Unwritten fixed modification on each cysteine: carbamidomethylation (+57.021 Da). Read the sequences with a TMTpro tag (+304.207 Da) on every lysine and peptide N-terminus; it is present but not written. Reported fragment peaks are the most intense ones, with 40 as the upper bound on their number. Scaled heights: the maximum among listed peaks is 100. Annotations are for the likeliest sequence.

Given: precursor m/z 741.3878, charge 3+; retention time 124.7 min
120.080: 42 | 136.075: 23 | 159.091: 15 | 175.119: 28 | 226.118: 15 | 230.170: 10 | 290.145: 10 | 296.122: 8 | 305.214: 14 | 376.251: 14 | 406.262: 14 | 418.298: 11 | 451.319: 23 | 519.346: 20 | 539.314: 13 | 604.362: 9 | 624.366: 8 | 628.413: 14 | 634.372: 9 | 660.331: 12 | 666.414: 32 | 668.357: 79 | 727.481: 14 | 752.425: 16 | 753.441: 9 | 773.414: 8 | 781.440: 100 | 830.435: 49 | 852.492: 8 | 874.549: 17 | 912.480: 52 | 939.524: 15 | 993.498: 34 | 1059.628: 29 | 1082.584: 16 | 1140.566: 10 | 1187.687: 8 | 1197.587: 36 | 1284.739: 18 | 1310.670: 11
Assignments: 175.119 y1, 290.145 y2, 660.331 y5, 773.414 y6, 830.435 y7, 993.498 y8, 1140.566 y9, 1197.587 y10, 1310.670 y11, 376.251 b1, 539.314 b2, 668.357 b3, 781.440 b4, 912.480 b5, 1082.584 b7, 753.441 a4, 120.080 F immonium, 136.075 Y immonium, 305.214 whole tag
Sequence: AYELMLGFYGIQLEDR 0.99
Chemical formula: C96[13C]7H157N21[15N]2O29S; Bonds covered: 13 of 15; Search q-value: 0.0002; Taxon: Mus musculus; Measured neutral mass: 2221.142 Da

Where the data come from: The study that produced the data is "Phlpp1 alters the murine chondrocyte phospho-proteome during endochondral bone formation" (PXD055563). Sampled organism(s): Mus musculus. Recorded for this sample: material: chondrocytes; extract: total protein (unenriched); fraction: 02. The protein sample was treated with trypsin for digestion. Analysis was carried out on Orbitrap Fusion Lumos.